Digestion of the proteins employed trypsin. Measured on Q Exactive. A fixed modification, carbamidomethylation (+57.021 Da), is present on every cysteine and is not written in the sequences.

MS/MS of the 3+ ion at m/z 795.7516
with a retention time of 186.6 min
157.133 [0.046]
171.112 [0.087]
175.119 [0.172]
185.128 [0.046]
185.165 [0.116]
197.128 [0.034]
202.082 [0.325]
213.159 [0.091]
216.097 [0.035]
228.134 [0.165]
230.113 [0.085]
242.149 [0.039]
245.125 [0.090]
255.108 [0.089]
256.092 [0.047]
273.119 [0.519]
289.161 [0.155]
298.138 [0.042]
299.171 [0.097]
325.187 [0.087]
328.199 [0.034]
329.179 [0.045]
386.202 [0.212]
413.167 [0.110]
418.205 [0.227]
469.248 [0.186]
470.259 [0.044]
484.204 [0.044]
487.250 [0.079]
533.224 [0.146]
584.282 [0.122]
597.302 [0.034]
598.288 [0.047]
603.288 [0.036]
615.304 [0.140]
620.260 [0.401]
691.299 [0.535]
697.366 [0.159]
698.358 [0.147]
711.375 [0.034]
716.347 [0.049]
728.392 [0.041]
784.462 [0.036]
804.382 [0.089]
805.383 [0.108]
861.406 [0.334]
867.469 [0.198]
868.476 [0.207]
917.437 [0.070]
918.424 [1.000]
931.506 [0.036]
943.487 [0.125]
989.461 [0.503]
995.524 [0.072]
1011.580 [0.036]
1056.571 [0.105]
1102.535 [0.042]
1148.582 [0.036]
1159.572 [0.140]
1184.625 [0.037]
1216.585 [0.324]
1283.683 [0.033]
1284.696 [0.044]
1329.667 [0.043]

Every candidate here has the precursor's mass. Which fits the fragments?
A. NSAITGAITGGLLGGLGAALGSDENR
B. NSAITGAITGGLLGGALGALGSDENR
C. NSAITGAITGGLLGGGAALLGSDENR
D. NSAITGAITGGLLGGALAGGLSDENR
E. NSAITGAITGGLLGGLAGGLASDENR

E, that is, NSAITGAITGGLLGGLAGGLASDENR.

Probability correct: 99%
Ions assigned: 157.133 -> AI-CO internal | 171.112 -> GL internal | 175.119 -> y1+ | 185.128 -> AI internal | 202.082 -> b2+ | 216.097 -> TGG internal | 228.134 -> GGL internal | 230.113 -> TGA internal | 242.149 -> GAI internal | 245.125 -> a3+ | 255.108 -> b3-H2O+ | 256.092 -> b3-NH3+ | 273.119 -> b3+ | 289.161 -> y2+ | 299.171 -> GGLA internal | 329.179 -> ITGG internal | 386.202 -> b4+ | 418.205 -> y3+ | 487.250 -> b5+ | 533.224 -> y4+ | 597.302 -> b7-H2O+ | 598.288 -> b7-NH3+ | 615.304 -> b7+ | 620.260 -> y5+ | 691.299 -> y6+ | 711.375 -> b8-NH3+ | 728.392 -> b8+ | 804.382 -> y7+ | 861.406 -> y8+ | 918.424 -> y9+ | 943.487 -> b11+ | 989.461 -> y10+ | 1056.571 -> b12+ | 1102.535 -> y11+ | 1159.572 -> y12+ | 1216.585 -> y13+ | 1283.683 -> b15+ | 1284.696 -> b15+ iso1 | 1329.667 -> y14+
Apparently also in the isolation window: LVGSEETPAEDASTQGLIDFFR/3 at m/z 794.72, with 213.159 -> b2+ | 584.282 -> y4+ | 697.366 -> y5+ | 716.347 -> b7+ | 867.469 -> y7+ | 995.524 -> y8+